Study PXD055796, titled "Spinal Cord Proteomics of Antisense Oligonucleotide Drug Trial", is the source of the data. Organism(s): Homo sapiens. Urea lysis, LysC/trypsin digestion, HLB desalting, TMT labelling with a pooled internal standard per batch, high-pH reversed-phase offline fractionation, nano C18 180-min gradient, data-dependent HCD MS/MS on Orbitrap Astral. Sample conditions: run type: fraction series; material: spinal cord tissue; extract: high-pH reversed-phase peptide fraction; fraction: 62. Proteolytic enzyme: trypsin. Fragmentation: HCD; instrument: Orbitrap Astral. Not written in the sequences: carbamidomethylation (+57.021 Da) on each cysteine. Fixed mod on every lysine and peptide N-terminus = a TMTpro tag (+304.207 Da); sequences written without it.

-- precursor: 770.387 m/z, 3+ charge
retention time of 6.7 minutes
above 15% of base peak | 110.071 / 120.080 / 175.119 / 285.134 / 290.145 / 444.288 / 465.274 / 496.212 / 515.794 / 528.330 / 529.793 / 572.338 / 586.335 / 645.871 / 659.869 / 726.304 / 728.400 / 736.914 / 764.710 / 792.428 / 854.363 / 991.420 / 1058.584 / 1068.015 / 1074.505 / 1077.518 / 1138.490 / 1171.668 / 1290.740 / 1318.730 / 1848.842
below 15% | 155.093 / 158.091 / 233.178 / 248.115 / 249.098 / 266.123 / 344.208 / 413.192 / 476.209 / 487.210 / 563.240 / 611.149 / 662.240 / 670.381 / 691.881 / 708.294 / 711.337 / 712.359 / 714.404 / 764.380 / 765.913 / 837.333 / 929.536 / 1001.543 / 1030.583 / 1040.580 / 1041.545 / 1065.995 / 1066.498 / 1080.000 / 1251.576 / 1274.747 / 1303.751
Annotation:
m/z 175.119: y1
m/z 290.145: y2
m/z 476.209: y4
m/z 563.240: y5
m/z 726.304: y6
m/z 854.363: y7
m/z 991.420: y8
m/z 496.212: y8++
m/z 1138.490: y9
m/z 1251.576: y10
m/z 1848.842: y15
m/z 344.208: b3++
m/z 929.536: b5
m/z 465.274: b5++
m/z 1058.584: b6
m/z 529.793: b6++
m/z 1171.668: b7
m/z 586.335: b7++
m/z 1318.730: b8
m/z 659.869: b8++
m/z 728.400: b9++
m/z 792.428: b10++
m/z 1068.015: b15++
m/z 158.091: y1-NH3
m/z 708.294: y6-H2O
m/z 837.333: y7-NH3
m/z 487.210: y8-H2O++
m/z 670.381: b3-NH3
m/z 1041.545: b6-NH3
m/z 1030.583: a6
m/z 1290.740: a8
m/z 764.380: parent-H2O+++
m/z 764.710: parent-NH3+++
m/z 266.123: int HQ
m/z 285.134: int FH
m/z 413.192: int FHQ
m/z 110.071: immonium H
m/z 120.080: immonium F
Suggested sequence: RPELEEIFHQYSGEDR
Certainty: 0.99
Modifications: only the fixed ones; Molecular formula: C95[13C]7H154N26[15N]2O33; Calculated monoisotopic mass: 2308.1409 Da; Matched intensity: 74%; Bonds covered: 12 of 15; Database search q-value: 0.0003; Observed mass: 2308.139 Da; Order taken from the database: P2-E3, L4-E5, G13-E14